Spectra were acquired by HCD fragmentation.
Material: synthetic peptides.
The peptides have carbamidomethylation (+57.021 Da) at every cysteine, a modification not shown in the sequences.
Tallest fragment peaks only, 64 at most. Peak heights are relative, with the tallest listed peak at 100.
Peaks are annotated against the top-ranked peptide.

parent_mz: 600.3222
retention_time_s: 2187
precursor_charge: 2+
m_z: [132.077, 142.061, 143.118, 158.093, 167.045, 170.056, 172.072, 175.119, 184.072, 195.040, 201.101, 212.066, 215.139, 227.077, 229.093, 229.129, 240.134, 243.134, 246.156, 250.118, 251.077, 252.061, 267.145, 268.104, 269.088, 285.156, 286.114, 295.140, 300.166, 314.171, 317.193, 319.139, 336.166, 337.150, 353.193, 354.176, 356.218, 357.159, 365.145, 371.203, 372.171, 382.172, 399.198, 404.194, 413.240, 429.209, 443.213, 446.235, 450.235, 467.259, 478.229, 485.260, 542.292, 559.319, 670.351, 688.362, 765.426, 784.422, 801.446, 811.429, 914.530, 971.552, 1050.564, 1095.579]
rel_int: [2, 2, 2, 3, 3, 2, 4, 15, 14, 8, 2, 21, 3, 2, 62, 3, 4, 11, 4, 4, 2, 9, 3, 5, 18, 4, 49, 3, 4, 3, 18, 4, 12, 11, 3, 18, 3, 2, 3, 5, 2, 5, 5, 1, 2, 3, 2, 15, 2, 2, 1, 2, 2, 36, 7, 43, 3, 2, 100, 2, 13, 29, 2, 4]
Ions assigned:
| m/z | ion |
|---|---|
| 175.12 | y1 +R |
| 246.16 | y2 +A |
| 317.19 | y3 +A |
| 446.24 | y4 +E |
| 559.32 | y5 +I |
| 688.36 | y6 +E |
| 801.45 | y7 +L |
| 914.53 | y8 +I |
| 971.55 | y9 +G |
| 229.09 | b2 +NN |
| 286.11 | b3 +G |
| 399.20 | b4 +I |
| 158.09 | y1-NH3 |
| 229.13 | y2-NH3 |
| 300.17 | y3-NH3 |
| 429.21 | y4-NH3 |
| 542.29 | y5-NH3 |
| 670.35 | y6-H2O |
| 784.42 | y7-NH3 |
| 212.07 | b2-NH3 |
| 268.10 | b3-H2O |
| 269.09 | b3-NH3 |
| 382.17 | b4-NH3 |
| 201.10 | a2 |
| 371.20 | a4 |
| 172.07 | int NG |
| 215.14 | int LE-CO |
| 243.13 | int LE |
| 285.16 | int NGI |
| 314.17 | int IEA |
| 356.22 | int ILE |
| 413.24 | int GILE |
| 443.21 | int EIEA |
| 485.26 | int LEIE |
Possible identities:
- NNGILEIEAAR, probability 0.99
Modified residues: none
Chemical formula: C50H86N16O18
Theoretical neutral mass: 1198.6306 Da
Mass error: -0.6 ppm
Bonds covered: 9 of 10
Residues the ladder does not order: none